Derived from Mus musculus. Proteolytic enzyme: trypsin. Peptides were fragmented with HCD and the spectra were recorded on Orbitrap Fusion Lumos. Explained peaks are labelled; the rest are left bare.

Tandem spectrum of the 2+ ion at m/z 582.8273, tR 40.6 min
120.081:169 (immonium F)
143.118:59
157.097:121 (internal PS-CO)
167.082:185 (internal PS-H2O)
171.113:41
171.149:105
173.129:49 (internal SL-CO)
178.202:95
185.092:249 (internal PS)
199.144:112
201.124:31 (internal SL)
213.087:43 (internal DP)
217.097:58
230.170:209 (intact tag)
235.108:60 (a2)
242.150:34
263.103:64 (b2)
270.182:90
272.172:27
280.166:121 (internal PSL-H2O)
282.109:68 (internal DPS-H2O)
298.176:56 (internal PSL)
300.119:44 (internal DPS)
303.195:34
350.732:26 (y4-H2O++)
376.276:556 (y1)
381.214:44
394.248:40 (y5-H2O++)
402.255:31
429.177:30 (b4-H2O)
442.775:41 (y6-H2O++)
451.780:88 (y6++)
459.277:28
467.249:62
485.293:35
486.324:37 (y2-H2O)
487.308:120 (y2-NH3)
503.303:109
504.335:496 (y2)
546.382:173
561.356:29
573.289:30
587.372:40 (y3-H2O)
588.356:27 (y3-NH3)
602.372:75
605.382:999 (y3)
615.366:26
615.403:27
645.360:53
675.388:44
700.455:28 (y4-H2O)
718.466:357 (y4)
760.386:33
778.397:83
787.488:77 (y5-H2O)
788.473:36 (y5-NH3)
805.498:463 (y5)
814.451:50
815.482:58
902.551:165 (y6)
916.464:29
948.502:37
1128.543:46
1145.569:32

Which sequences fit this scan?
FDPSLTQK(+229.16)
How sure: 99%

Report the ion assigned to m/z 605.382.
You are looking at y3 at m/z 605.382, which corresponds to the last 3 residues (TQK), charge 1+.

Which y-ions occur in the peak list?
y1, y2, y3, y4, y5 and y6.

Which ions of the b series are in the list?
b2.